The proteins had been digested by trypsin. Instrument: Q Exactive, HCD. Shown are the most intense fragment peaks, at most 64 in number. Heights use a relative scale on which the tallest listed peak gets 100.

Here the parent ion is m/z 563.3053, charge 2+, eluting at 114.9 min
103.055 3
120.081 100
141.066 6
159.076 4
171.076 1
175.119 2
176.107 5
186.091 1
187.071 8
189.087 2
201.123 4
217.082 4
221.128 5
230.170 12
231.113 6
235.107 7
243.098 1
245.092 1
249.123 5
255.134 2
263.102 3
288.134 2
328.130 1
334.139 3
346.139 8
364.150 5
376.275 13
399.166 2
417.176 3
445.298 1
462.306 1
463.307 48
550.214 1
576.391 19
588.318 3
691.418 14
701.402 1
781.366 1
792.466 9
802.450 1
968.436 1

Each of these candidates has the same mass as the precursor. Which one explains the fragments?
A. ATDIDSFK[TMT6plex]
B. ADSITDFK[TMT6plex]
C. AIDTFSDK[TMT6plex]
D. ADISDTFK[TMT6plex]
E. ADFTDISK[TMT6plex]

Select E (ADFTDISK[TMT6plex]).

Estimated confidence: confident, 99%
Fragment assignments: imm(F) at 120.081; a2 at 159.076; b2 at 187.071; internal-TD-CO at 189.087; internal-IS at 201.123; internal-TD at 217.082; internal-FT-CO at 221.128; whole tag at 230.170; internal-FT-H2O at 231.113; internal-DF-CO at 235.107; internal-FT at 249.123; internal-DF at 263.102; b3 at 334.139; internal-DFT-H2O at 346.139; internal-DFT at 364.150; y1 at 376.275; b4-H2O at 417.176; y2-H2O at 445.298; y2 at 463.307; b5 at 550.214; y3 at 576.391; y4 at 691.418; y5 at 792.466